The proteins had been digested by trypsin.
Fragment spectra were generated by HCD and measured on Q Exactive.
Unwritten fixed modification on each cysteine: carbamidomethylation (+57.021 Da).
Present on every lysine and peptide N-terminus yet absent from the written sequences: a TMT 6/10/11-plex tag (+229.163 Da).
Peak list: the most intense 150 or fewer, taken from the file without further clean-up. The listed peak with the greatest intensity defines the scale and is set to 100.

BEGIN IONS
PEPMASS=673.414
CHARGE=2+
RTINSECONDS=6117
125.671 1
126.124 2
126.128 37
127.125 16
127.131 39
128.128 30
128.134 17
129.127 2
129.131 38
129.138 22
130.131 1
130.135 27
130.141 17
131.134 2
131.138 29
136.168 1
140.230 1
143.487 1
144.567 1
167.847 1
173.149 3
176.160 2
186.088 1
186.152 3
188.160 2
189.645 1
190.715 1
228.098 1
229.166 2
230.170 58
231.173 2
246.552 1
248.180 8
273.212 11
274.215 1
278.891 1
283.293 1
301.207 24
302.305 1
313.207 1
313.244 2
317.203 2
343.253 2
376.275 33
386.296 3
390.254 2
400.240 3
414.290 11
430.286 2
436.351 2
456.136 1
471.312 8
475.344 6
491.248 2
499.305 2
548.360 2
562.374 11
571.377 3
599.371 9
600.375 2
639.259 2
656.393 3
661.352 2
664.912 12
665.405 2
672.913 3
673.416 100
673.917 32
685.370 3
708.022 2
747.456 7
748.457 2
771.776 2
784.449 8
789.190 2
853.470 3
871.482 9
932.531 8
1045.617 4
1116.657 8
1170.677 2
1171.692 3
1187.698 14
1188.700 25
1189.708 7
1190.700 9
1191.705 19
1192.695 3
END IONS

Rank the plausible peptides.
* ALGQGQSVK - confident

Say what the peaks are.
126.12 → reporter
126.13 → reporter
127.13 → reporter
127.13 → reporter
128.13 → reporter
128.13 → reporter
129.13 → reporter
129.13 → reporter
129.14 → reporter
130.13 → reporter
130.14 → reporter
130.14 → reporter
131.13 → reporter
131.14 → reporter
186.09 → int(GQ)
230.17 → whole tag
231.17 → whole tag 13C
273.21 → a1
274.22 → a1 13C
301.21 → b1
376.28 → y1
386.30 → a2
414.29 → b2
471.31 → b3
475.34 → y2
562.37 → y3
571.38 → a4
599.37 → b4
600.38 → b4 13C
656.39 → b5
673.42 → p 2+
673.92 → p 2+ 13C
747.46 → y5
748.46 → y5 13C
784.45 → b6
853.47 → b7-H2O
871.48 → b7
932.53 → y7
1045.62 → y8

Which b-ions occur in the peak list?
b1, b2, b3, b4, b5, b6 and b7.

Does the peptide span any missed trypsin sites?
No.

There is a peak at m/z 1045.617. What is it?
The identity of the m/z 1045.617 peak is y8: the last 8 residues (LGQGQSVK), charge 1+.